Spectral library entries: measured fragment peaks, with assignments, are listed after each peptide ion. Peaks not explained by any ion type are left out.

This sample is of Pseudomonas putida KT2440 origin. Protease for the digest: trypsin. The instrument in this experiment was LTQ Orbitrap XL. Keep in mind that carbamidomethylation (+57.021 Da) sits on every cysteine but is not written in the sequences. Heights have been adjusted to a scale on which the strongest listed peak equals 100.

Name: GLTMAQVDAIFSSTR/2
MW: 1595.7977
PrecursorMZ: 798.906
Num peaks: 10
120.081 28 imm F
175.119 22 y1
254.150 18 b3-H2O
272.160 44 b3
450.230 6 y4
781.425 28 y7
896.448 100 y8
995.511 66 y9
1123.572 62 y10
1194.605 64 y11
Probability: 99%